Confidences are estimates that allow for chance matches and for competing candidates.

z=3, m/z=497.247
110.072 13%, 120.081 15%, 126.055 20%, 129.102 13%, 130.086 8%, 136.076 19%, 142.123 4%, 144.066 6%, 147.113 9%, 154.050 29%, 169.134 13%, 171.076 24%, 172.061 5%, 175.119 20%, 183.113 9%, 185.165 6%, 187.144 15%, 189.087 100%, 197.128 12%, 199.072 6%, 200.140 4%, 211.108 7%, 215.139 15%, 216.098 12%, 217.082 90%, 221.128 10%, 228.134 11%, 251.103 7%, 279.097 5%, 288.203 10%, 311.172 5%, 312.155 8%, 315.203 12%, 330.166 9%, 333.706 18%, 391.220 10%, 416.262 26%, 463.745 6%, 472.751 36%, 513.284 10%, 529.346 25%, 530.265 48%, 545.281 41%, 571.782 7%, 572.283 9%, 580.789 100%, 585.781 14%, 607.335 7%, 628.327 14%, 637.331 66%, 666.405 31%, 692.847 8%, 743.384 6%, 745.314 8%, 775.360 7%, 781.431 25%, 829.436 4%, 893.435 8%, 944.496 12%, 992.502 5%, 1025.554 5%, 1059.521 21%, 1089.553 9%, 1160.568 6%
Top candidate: SELTDYDHIQLR
ID confidence: confident
Mods: none | Molecular formula: C64H100N18O23 | Backbone bonds with an ion: 10 of 11 | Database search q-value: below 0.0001 | Neutral mass: 1488.719 Da | Order taken from the database: S1-E2
What each peak is:
imm H	110.072
imm Y	136.076
y1	175.119
int(LT-CO)	187.144
a2	189.087
int(LT-H2O)	197.128
b2-H2O	199.072
int(LT)	215.139
b2	217.082
int(DY-CO)	251.103
int(DY)	279.097
y2	288.203
b3-H2O	312.155
b3	330.166
y5 2+	333.706
y6 2+	391.220
y3	416.262
y7-H2O 2+	463.745
y7 2+	472.751
y4	529.346
y8 2+	530.265
y9-H2O 2+	571.782
y9-H2O 2+ isotope	572.283
y9 2+	580.789
y10-H2O 2+	628.327
y10 2+	637.331
y5	666.405
y11-H2O 2+	692.847
y6	781.431
y7	944.496
y8	1059.521
y9	1160.568
Probably mixed in: LNTAPVFM[+15.9949]HFPAK, 3+, precursor 496.93. Ions: y1 147.113, b2 228.134, y3 315.203, y7 893.435, y8 992.502, y9 1089.553

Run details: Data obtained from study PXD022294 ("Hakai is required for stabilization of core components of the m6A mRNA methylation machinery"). Species sampled: Drosophila melanogaster. Recorded for this sample: strain: S2R+; material: cells; genotype: control knockdown (lacZ dsRNA). Proteins were digested with trypsin. Recorded with HCD fragmentation (instrument: Q Exactive Plus).